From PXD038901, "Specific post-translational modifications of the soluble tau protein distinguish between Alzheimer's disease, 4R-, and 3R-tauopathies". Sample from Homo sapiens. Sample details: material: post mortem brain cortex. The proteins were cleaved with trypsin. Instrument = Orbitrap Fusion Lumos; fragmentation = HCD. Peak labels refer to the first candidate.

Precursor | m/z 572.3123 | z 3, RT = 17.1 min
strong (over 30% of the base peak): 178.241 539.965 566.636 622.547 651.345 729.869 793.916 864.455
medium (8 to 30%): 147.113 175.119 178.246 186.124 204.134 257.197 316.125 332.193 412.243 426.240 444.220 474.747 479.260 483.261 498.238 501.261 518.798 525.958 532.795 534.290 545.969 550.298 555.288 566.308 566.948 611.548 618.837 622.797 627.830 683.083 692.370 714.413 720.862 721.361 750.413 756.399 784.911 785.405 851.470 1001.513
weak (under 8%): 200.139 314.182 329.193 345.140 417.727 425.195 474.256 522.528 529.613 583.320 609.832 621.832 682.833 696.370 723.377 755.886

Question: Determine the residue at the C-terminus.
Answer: That is lysine (K).

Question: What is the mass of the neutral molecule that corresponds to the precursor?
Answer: The expression (m/z − 1.00728) × 3 evaluates to 1713.915 Da.

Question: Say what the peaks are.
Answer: 147.11 -> y1 +K, 204.13 -> y2 +G, 332.19 -> y3 +Q, 479.26 -> y4 +F, 550.30 -> y5 +A, 651.35 -> y6 +T, 750.41 -> y7 +V, 864.46 -> y8 +N, 1001.51 -> y9 +H, 501.26 -> y9²⁺, 621.83 -> y11²⁺ +QL, 729.87 -> y13²⁺ +SE, 793.92 -> y14²⁺ +K, 529.61 -> y14³⁺, 257.20 -> b2 +KK, 714.41 -> b6, 851.47 -> b7 +H, 426.24 -> b7²⁺, 483.26 -> b8²⁺ +N, 532.80 -> b9²⁺ +V, 583.32 -> b10²⁺ +T, 618.84 -> b11²⁺ +A, 692.37 -> b12²⁺ +F, 756.40 -> b13²⁺ +Q, 784.91 -> b14²⁺ +G, 186.12 -> y2-H2O, 314.18 -> y3-H2O, 720.86 -> y13-H2O²⁺, 721.36 -> y13-NH3²⁺, 785.41 -> y14-NH3²⁺, 417.73 -> b7-NH3²⁺, 474.26 -> b8-H2O²⁺, 474.75 -> b8-NH3²⁺, 609.83 -> b11-H2O²⁺, 566.31 -> precursor-H2O³⁺, 566.64 -> precursor-NH3³⁺, 345.14 -> int. SEQ

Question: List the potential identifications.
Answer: KKSEQLHNVTAFQGK
ID confidence: secure